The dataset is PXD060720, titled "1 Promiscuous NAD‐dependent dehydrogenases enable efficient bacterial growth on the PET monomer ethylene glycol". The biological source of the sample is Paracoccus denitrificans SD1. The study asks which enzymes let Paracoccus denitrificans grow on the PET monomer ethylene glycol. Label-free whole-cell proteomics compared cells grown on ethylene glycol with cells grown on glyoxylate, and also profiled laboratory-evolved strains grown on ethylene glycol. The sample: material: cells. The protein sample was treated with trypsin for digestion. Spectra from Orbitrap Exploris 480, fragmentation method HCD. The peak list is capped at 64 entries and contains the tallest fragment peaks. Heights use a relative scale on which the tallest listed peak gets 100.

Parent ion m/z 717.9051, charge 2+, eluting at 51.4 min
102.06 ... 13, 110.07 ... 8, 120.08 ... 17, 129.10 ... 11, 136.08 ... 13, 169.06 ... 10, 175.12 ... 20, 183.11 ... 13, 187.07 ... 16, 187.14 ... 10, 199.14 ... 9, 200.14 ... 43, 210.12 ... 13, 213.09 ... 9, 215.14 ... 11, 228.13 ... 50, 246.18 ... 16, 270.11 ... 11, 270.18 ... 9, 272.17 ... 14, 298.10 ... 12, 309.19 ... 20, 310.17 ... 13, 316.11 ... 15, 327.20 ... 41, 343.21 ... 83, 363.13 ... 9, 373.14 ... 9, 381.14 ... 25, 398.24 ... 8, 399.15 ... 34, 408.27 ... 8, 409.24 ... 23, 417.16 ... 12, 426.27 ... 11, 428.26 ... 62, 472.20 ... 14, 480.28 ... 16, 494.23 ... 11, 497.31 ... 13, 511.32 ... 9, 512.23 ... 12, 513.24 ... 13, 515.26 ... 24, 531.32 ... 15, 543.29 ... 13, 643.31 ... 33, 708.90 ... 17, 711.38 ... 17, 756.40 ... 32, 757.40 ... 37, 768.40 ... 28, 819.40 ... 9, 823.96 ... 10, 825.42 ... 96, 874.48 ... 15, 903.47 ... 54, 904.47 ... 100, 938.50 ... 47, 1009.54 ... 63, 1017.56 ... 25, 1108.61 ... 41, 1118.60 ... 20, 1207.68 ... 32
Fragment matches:
175.12 y1
272.17 y2
428.26 y4
543.29 y5
711.38 y7
768.40 y8
825.42 y9
938.50 y10
1009.54 y11
1108.61 y12
1207.68 y13
228.13 b2
327.20 b3
426.27 b4
497.31 b5
210.12 b2-H2O
309.19 b3-H2O
310.17 b3-NH3
409.24 b4-NH3
480.28 b5-NH3
200.14 a2
708.90 prec-H2O++
187.07 int(AN[+0.9840])
199.14 int(VV)
270.18 int(VVA)
Peptide call: QVVVALGGPAN[+0.9840]GVPR
Match probability: 0.99
Other possibilities: n/a
Elemental formula: C63H107N19O19
Mass error: -2.4 ppm
Bonds covered: 11 of 14
From protein: Formate--tetrahydrofolate ligase (fhs1, A1B1M8)
Protein positions: 176-190
Taxon: Paracoccus denitrificans
Observed mass: 1433.796 Da